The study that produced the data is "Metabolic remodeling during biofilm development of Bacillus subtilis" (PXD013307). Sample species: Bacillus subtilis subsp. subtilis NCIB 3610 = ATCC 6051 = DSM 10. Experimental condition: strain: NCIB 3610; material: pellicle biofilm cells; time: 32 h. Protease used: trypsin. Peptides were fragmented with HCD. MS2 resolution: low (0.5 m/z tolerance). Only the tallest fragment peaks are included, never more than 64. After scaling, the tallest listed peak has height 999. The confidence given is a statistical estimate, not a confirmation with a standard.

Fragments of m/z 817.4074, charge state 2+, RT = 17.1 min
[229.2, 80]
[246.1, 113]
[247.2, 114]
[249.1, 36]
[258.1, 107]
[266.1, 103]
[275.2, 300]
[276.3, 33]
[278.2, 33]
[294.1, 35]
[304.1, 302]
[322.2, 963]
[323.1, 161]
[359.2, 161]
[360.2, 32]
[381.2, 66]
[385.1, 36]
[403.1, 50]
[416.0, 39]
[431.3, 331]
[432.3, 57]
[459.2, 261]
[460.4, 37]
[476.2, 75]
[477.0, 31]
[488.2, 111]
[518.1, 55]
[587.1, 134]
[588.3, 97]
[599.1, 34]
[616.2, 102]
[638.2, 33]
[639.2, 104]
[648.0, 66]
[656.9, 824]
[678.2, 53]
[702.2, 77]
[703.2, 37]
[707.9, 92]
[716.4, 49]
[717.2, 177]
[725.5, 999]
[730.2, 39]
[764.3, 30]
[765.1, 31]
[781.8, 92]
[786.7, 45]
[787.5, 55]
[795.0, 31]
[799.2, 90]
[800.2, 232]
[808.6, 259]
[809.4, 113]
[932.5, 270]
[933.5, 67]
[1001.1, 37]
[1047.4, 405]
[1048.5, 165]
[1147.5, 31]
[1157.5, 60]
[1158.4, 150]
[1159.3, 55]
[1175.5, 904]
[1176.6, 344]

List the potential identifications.
ALHHQDNTTQEIAR
Confidence in the match: confident
Runners-up: none

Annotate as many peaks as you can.
y12++ 725.5, b3+ 322.2, y10+ 1175.5, y11++ 656.9, y9+ 1047.4, y10+ iso1 1176.6, a4+ 431.3, b3-H2O+ 304.1, y8+ 932.5, b4+ 459.2, p-H2O++ 808.6, y6+ 717.2, y9+ iso1 1048.5, y3+ 359.2, y2+ 246.1, y4+ 488.2, y5+ 616.2, y13++ 781.8, y2-NH3+ 229.2, b6+ 702.2, y8+ iso1 933.5, y10-H2O+ 1157.5, b6+ iso1 703.2, a3+ 294.1, y3+ iso1 360.2

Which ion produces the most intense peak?
m/z 725.5 represents y12++, namely the last 12 residues (HHQDNTTQEIAR), charge 2+.

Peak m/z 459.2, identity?
The ion observed at m/z 459.2 is b4+. It represents the first 4 residues (ALHH), charge 1+.

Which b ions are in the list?
b3, b4 and b6.

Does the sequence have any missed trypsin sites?
None were missed.